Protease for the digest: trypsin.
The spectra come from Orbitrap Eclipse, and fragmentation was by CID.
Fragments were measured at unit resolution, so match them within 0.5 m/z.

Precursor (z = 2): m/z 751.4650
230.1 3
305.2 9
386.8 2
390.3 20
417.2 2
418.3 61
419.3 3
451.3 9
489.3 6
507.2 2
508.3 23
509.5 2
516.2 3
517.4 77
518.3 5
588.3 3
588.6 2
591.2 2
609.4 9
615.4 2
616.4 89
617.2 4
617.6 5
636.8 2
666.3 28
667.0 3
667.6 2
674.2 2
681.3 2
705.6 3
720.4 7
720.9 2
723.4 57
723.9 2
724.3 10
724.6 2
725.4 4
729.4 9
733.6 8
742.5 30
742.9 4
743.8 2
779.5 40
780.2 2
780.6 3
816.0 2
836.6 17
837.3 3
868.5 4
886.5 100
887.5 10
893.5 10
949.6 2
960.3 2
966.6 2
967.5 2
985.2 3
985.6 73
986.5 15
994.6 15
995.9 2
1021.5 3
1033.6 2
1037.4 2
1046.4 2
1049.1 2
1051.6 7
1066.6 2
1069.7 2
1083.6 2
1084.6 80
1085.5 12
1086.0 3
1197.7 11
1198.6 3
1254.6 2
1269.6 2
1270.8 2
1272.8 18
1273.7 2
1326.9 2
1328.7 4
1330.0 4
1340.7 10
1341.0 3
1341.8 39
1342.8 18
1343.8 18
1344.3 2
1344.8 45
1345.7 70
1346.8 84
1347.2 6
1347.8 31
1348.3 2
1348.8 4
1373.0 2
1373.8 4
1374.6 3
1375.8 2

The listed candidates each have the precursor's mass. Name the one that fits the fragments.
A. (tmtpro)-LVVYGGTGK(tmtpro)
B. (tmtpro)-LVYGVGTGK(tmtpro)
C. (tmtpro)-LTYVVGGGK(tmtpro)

Answer: A
Matched b and y fragment ions: 16 for A, 12 for B and 6 for C.

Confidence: 0.99
Fragment ions:
| m/z | ion |
|---|---|
| 886.5 | y6 |
| 616.4 | b3 |
| 1084.6 | y8 |
| 517.4 | b2 |
| 985.6 | y7 |
| 418.3 | b1 |
| 723.4 | y5 |
| 779.5 | b4 |
| 742.5 | precursor-H2O++ |
| 666.3 | y4 |
| 508.3 | y2 |
| 390.3 | a1 |
| 836.6 | b5 |
| 986.5 | y7 M+1 |
| 994.6 | b7 |
| 1085.5 | y8 M+1 |
| 887.5 | y6 M+1 |
| 893.5 | b6 |
| 609.4 | y3 |
| 451.3 | y1 |
| 1051.6 | b8 |
| 489.3 | a2 |
| 518.3 | b2 M+1 |
| 868.5 | y6-H2O |
| 419.3 | b1 M+1 |
| 966.6 | a7 |
| 509.5 | y2 M+1 |